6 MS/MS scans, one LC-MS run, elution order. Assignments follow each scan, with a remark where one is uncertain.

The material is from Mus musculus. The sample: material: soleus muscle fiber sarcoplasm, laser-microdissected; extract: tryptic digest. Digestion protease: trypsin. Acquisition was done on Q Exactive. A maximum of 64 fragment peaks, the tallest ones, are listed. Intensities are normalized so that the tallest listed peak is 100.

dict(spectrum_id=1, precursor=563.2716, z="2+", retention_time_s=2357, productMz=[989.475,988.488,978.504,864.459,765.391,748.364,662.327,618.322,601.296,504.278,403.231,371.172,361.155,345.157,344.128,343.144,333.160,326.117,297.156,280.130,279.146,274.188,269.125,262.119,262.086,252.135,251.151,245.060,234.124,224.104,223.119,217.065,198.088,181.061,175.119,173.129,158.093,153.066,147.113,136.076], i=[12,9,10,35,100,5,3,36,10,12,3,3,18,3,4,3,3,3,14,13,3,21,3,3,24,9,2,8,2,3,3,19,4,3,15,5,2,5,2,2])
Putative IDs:
#1 M(+15.99)NVFNTEVR (high, 99%)
Theoretical neutral mass: 1124.5284 Da; Share of listed intensity explained: 76%; Bonds covered: 8 of 8; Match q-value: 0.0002; Observed mass: 1124.529 Da
Peaks accounted for: 175.119 is y1 | 274.188 is y2 | 403.231 is y3 | 504.278 is y4 | 618.322 is y5 | 765.391 is y6 | 864.459 is y7 | 978.504 is y8 | 262.086 is b2 | 361.155 is b3 | 158.093 is y1-NH3 | 601.296 is y5-NH3 | 748.364 is y6-NH3 | 198.088 is b2-CH4SO | 245.060 is b2-NH3 | 297.156 is b3-CH4SO | 343.144 is b3-H2O | 344.128 is b3-NH3 | 333.160 is a3 | 234.124 is internal FN-CO | 262.119 is internal FN

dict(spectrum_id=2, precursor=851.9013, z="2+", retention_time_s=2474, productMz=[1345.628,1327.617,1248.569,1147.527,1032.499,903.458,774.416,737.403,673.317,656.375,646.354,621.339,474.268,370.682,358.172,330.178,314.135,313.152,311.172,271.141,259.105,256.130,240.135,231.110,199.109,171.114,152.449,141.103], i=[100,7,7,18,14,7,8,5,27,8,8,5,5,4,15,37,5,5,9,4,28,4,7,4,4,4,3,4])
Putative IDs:
#1 (-17.03)-QFVPM(+15.99)SDM(+15.99)KWYKK (low, 50%)
Observed mass: 1701.788 Da
Peaks accounted for: 1248.569 is y9 | 1345.628 is y10 | 673.317 is y10²⁺ | 259.105 is b2 | 358.172 is b3 | 1327.617 is y10-H2O | 231.110 is a2 | 330.178 is a3

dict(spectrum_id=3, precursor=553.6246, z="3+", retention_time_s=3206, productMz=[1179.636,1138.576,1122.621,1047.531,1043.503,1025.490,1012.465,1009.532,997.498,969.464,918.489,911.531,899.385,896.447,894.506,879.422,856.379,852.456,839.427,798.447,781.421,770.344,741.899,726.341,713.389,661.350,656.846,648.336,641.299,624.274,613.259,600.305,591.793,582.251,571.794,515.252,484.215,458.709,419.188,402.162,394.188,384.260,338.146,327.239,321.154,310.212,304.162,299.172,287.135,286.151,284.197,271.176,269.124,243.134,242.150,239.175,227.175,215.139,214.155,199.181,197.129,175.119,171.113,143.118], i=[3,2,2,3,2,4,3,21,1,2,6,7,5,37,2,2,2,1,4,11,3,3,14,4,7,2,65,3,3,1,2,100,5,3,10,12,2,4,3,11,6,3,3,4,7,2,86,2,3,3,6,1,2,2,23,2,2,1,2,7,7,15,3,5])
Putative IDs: no confident match
Observed mass: 1657.852 Da

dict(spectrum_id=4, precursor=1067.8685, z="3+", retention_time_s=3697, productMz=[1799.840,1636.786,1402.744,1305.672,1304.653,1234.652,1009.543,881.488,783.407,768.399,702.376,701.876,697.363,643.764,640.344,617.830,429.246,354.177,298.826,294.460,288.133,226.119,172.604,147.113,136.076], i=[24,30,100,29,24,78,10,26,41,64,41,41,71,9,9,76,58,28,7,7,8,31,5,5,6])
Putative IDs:
#1 FSASSTVSSHITVSSSAYPAPQQLAGPNPGQK (fairly high, 90%)
Theoretical neutral mass: 3200.5738 Da; Share of listed intensity explained: 93%; Bonds covered: 11 of 31; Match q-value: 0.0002; Observed mass: 3200.584 Da
Peaks accounted for: 147.113 is y1 | 429.246 is y4 | 640.344 is y6 | 697.363 is y7 | 768.399 is y8 | 881.488 is y9 | 1009.543 is y10 | 1234.652 is y12 | 617.830 is y12²⁺ | 1402.744 is y14 | 701.876 is y14²⁺ | 783.407 is y15²⁺ | 1304.653 is b13 | 1636.786 is b17 | 1799.840 is b18 | 288.133 is b3-H2O | 226.119 is internal PQ | 354.177 is internal PQQ | 136.076 is imm(Y) | 702.376 is y14²⁺ 13C

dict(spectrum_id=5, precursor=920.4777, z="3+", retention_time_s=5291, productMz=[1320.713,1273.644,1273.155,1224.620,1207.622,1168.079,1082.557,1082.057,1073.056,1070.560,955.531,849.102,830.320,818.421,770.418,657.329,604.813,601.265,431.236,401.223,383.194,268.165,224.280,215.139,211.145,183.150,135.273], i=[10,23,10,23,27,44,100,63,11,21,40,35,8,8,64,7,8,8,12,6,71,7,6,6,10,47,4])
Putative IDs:
#1 LTPIGDPTMVVEWLHDGKPLEAANR (fairly high, 90%)
Theoretical neutral mass: 2758.4112 Da; Share of listed intensity explained: 91%; Bonds covered: 11 of 24; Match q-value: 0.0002; Observed mass: 2758.411 Da
Peaks accounted for: 431.236 is y4 | 770.418 is y7 | 955.531 is y9 | 1070.560 is y10 | 1207.622 is y11 | 1320.713 is y12 | 818.421 is y14²⁺ | 1082.057 is y19²⁺ | 1168.079 is y21²⁺ | 1224.620 is y22²⁺ | 1273.155 is y23²⁺ | 849.102 is y23³⁺ | 215.139 is b2 | 1073.056 is y19-H2O²⁺ | 183.150 is internal PI-CO | 211.145 is internal PI | 268.165 is internal PIG | 383.194 is internal PIGD | 657.329 is internal PTMVVE | 1082.557 is y19²⁺ 13C

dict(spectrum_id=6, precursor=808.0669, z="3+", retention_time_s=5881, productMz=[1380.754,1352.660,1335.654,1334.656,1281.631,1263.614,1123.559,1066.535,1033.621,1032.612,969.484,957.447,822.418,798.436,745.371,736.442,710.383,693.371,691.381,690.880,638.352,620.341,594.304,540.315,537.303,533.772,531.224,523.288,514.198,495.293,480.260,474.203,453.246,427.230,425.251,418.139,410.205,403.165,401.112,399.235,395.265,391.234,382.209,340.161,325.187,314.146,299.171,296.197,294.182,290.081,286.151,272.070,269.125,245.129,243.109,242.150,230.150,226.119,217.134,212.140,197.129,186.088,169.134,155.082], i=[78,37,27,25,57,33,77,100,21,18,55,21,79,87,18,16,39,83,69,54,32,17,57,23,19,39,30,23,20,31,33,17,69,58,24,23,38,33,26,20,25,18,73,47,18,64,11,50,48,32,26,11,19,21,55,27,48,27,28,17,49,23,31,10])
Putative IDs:
#1 GANALLQC(+57.02)EIAGTGPFEVNWFK (high, 99%)
Theoretical neutral mass: 2421.1787 Da; Share of listed intensity explained: 56%; Bonds covered: 15 of 21; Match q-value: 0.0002; Observed mass: 2421.179 Da
Peaks accounted for: 294.182 is y2 | 480.260 is y3 | 594.304 is y4 | 693.371 is y5 | 822.418 is y6 | 969.484 is y7 | 1066.535 is y8 | 533.772 is y8²⁺ | 1123.559 is y9 | 1281.631 is y11 | 1352.660 is y12 | 243.109 is b3 | 314.146 is b4 | 427.230 is b5 | 540.315 is b6 | 957.447 is b9 | 1263.614 is y11-H2O | 1334.656 is y12-H2O | 410.205 is b5-NH3 | 523.288 is b6-NH3 | 286.151 is a4 | 399.235 is a5 | 155.082 is internal GP | 186.088 is internal AN | 217.134 is internal PF-CO | 242.150 is internal LQ | 245.129 is internal PF | 272.070 is internal C(+57.02)E-H2O | 290.081 is internal C(+57.02)E | 299.171 is internal NAL | 403.165 is internal C(+57.02)EI | 418.139 is internal QC(+57.02)E | 474.203 is internal C(+57.02)EIA | 531.224 is internal LQC(+57.02)E | 1335.654 is y12-H2O 13C